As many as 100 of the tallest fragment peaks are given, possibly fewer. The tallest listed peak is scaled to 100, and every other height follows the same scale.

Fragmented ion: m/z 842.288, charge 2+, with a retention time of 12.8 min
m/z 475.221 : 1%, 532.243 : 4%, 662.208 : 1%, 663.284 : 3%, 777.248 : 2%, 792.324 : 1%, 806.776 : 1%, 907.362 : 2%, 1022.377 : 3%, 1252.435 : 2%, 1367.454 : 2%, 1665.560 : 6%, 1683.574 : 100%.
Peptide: AGGMDDDDDEMGGGGER (prob. 0.99)
Modified residues: none; Formula: C61H94N20O32S2; Explained intensity: 94%; Cleavages seen: 9 of 16; Protein's organism: Periconia digitata; Measured neutral mass: 1682.561 Da; Peptide ends: one end was not made by the enzyme
Peak labels:
475.221 y5
532.243 y6
662.208 b7
663.284 y7
792.324 y8
806.776 y16++
907.362 y9
1022.377 y10
1252.435 y12
1367.454 y13
1683.574 p

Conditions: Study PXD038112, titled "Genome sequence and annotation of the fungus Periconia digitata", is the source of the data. The sample derives from Periconia digitata. Sample details: strain: Y3 (CNCM I-4278); material: mycelium. Protein cleavage by trypsin. Measured on timsTOF Pro.